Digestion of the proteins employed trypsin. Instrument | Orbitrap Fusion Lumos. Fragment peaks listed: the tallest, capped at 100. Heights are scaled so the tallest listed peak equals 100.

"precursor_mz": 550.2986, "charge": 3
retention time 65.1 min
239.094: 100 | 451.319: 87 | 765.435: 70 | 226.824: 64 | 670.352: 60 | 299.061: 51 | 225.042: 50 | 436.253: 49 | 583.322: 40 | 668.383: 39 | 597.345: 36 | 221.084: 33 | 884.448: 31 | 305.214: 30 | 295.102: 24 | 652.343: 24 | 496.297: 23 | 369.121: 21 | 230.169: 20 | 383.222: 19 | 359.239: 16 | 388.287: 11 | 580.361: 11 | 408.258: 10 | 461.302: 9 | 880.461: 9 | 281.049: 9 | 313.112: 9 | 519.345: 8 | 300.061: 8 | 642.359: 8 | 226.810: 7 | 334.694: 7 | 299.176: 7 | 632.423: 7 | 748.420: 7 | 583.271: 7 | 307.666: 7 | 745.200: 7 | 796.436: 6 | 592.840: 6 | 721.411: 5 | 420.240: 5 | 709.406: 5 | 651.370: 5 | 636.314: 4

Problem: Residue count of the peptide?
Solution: 12 residues.

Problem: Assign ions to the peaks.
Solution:
299.176	y5(2+)
305.214	tag ion
334.694	y6(2+)
359.239	y3
383.222	y7(2+)
408.258	a1
436.253	b1
496.297	y4
583.322	b2
597.345	y5
642.359	a3
652.343	b3-H2O
668.383	y6
670.352	b3
765.435	y7
880.461	y8
884.448	b5

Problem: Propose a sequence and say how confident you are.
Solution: (tmtpro)-MFSVDPATHLAR - 0.99

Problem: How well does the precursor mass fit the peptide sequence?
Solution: Calculation gives m/z 550.2982, hence an error of +0.7 ppm.